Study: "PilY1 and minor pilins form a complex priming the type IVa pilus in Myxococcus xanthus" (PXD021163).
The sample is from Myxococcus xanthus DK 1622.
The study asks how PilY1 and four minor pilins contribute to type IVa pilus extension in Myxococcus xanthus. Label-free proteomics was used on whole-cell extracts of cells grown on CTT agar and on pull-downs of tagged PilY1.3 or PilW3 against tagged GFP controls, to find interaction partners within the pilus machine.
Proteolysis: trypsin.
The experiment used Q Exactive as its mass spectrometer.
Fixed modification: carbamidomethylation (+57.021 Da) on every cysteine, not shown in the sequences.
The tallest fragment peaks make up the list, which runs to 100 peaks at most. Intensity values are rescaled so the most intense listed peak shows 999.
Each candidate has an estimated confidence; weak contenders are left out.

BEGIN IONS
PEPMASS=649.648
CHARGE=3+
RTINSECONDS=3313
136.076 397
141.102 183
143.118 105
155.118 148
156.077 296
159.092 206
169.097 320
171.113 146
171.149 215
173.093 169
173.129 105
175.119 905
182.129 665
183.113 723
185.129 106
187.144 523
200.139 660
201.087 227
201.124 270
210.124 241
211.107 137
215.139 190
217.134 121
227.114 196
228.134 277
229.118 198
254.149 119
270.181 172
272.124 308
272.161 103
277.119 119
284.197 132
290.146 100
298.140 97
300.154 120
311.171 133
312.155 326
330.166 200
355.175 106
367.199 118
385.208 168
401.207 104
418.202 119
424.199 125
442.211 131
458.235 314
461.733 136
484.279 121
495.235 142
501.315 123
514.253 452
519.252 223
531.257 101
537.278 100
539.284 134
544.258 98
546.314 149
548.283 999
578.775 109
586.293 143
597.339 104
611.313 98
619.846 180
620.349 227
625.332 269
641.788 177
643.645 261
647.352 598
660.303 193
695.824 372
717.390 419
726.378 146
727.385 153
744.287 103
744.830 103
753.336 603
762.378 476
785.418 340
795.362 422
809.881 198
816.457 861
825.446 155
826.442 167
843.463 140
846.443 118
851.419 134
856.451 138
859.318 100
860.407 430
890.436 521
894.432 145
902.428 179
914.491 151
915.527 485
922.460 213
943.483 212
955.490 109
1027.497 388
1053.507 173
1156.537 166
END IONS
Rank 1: QVTLDAYEHQDVPFER, probability 0.99
Mods: none
Calculated monoisotopic mass: 1945.9170 Da
Backbone bonds with an ion: 12 of 15
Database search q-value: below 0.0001
Order not fixed by the main ion series: Q1-V2, P13-E15
Fragment assignments: 136.076: imm. Y | 175.119: y1 | 200.139: a2 | 210.124: b2-18 | 211.107: b2-17 | 228.134: b2 | 300.154: internal LDA | 311.171: b3-18 | 312.155: b3-17 | 330.166: internal TLD | 401.207: internal TLDA | 514.253: y8(2+) | 531.257: y4-17 | 539.284: b5-18 | 548.283: y4 | 578.775: y9(2+) | 641.788: b11-18(2+) | 643.645: precursor-18(3+) | 647.352: y5 | 660.303: y10(2+) | 695.824: y11(2+) | 744.830: y12-17(2+) | 753.336: y12(2+) | 762.378: y6 | 809.881: y13(2+) | 860.407: y14(2+) | 890.436: y7 | 902.428: b8-18 | 1027.497: y8 | 1156.537: y9
Apparently also in the isolation window: EAALVVSEGGVLR, 2+, precursor 650.37. Ions: 201.087: b2 | 272.124: b3 | 385.208: b4 | 484.279: b5 | 501.315: y5 | 717.390: y7 | 816.457: y8 | 915.527: y9